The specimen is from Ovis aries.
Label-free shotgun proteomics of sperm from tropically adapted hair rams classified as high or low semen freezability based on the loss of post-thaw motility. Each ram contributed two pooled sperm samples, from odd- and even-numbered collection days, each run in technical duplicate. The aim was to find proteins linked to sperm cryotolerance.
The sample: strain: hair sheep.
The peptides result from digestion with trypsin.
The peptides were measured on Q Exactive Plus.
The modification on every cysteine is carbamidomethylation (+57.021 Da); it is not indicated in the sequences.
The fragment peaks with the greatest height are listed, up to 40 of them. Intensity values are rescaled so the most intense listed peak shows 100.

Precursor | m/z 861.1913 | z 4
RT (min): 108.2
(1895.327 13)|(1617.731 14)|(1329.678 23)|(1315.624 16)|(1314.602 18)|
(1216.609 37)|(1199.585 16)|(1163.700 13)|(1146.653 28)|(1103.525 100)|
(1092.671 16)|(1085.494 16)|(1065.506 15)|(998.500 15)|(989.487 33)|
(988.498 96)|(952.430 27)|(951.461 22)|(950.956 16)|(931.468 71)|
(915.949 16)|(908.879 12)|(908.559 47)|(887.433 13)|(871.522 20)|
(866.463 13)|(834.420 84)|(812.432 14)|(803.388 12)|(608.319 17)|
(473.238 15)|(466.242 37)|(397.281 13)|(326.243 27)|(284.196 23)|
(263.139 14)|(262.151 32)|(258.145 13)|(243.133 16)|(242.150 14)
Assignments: 1103.525 = y11+; 988.498 = y10+; 834.420 = y8+; 931.468 = y9+; 1216.609 = y12+; 466.242 = y9++; 326.243 = b3+; 1329.678 = y13+; 284.196 = internal-VLA; 608.319 = y6+; 1085.494 = y11-H2O+; 1199.585 = y12-NH3+; 243.133 = internal-LE; 263.139 = internal-VY; 258.145 = internal-KE; 397.281 = b4+
Potential peptides:
- IVLAVYDLHLNCDKESLEIIDGPPESSSSLK | 90%
Formula: C151H245N37O52S; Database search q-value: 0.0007; Source protein: CUB domain-containing protein (JEQ12_011725, A0A836CSK9); Protein positions: 183-213; Observed mass: 3440.736 Da; Order not shown by the fragments: I1-L3, V5-E18, P24-E25, S26-K31